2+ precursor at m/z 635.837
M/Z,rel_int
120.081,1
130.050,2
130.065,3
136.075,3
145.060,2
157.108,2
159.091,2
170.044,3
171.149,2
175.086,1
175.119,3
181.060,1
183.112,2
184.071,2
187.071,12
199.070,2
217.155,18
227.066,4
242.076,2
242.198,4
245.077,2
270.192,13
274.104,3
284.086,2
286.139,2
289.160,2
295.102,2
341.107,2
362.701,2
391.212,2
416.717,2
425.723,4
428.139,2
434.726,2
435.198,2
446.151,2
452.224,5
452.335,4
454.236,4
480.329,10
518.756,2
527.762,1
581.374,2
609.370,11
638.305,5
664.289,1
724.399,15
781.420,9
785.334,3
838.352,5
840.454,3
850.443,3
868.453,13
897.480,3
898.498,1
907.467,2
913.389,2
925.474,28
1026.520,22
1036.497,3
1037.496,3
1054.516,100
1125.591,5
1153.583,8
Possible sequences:
  RIPIEDGSGEVV (confidence 99%)
Modified residues: none
Molecular formula: C54H91N15O20
Bonds covered: 9 of 11
Source protein: Complement C3 (C3, P01024)
Location: 290-301
Fragment ions:
ion	m/z
int GS	145.06
int GE	187.07
y2	217.16
int ED-H2O	227.07
a2	242.20
int ED	245.08
b2	270.19
int SGE	274.10
int GEV	286.14
b6^2+	362.70
b7^2+	391.21
b8-H2O^2+	425.72
b8^2+	434.73
a4	452.34
b9-H2O^2+	454.24
b4	480.33
b10-H2O^2+	518.76
b10^2+	527.76
a5	581.37
b5	609.37
b6	724.40
b7	781.42
a8	840.45
b8-H2O	850.44
b8	868.45
a9	897.48
b9-H2O	907.47
b9	925.47
a10	1026.52
b10-H2O	1036.50
b10-NH3	1037.50
b10	1054.52
a11	1125.59
b11	1153.58

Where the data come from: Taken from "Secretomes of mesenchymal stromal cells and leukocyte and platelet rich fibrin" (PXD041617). organism=Homo sapiens. Sample details: material: L-PRF conditioned medium; extract: conditioned medium, 3 kDa ultrafiltration. Protease for the digest: trypsin. The fragmentation method was HCD, and the measurements were made on LTQ Orbitrap Elite.